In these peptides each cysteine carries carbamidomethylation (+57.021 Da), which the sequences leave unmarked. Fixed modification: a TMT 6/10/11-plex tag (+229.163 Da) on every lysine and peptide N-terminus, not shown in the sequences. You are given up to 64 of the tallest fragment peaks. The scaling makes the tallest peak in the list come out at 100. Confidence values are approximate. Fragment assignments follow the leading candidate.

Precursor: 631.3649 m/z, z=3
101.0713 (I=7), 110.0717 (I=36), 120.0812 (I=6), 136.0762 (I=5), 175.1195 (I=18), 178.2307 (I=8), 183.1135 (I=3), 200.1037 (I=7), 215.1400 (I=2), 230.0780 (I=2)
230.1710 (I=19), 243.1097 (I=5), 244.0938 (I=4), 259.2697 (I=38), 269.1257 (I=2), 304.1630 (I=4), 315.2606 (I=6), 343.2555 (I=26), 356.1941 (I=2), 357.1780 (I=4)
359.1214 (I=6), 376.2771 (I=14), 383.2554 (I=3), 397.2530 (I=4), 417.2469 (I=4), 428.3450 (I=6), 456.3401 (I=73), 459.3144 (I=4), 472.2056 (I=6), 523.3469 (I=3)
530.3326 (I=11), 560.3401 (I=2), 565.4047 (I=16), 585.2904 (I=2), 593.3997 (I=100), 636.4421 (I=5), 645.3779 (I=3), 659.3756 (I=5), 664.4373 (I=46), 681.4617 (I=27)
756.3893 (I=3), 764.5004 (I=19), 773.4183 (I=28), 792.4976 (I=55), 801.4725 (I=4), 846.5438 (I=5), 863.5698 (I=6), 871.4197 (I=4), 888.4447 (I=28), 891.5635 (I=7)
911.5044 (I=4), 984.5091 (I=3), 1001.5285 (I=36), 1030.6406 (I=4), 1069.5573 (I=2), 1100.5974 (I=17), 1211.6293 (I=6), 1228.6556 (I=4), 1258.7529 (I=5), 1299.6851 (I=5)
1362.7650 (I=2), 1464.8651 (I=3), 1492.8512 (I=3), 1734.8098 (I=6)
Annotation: 175.1195 [y(1) +R]; 304.1630 [y(2) +E]; 417.2469 [y(3) +I]; 530.3326 [y(4) +L]; 659.3756 [y(5) +E]; 773.4183 [y(6) +N]; 888.4447 [y(7) +D]; 1001.5285 [y(8) +L]; 1100.5974 [y(9) +V]; 1228.6556 [y(10) +Q]; 1299.6851 [y(11) +A]; 343.2555 [b(1) +L]; 456.3401 [b(2) +I]; 593.3997 [b(3) +H]; 664.4373 [b(4) +A]; 792.4976 [b(5) +Q]; 891.5635 [b(6) +V]; 560.3401 [b(8)^2+ +LD]; 1362.7650 [b(10) +NE]; 756.3893 [y(6)-NH3]; 871.4197 [y(7)-NH3]; 984.5091 [y(8)-NH3]; 1211.6293 [y(10)-NH3]; 315.2606 [a(1)]; 428.3450 [a(2)]; 565.4047 [a(3)]; 636.4421 [a(4)]; 764.5004 [a(5)]; 863.5698 [a(6)]; 200.1037 [int. AQ]; 230.0780 [int. DN]; 244.0938 [int. NE]; 357.1780 [int. NEL]; 359.1214 [int. DNE]; 472.2056 [int. LDNE]; 101.0713 [imm(Q)]; 110.0717 [imm(H)]; 230.1710 [tag ion]
Putative IDs:
1) LIHAQVLDNELIER | confident, 99%
PTMs: only the fixed ones
Formula: C81[13C]4H143N22[15N]O25
Calculated mass: 1891.0730 Da
Intensity explained: 79%
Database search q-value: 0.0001
Protein match: Putative amidohydrolase YtcJ (ytcJ, O34355)

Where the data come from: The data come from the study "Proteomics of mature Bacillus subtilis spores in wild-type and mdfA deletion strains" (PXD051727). Sample: Bacillus subtilis PY79. Sample conditions: strain: PY79; material: mature spores; extract: high pH reversed-phase peptide fraction; fraction: 3. Peptides were generated by digestion with trypsin. Measured on Orbitrap Fusion.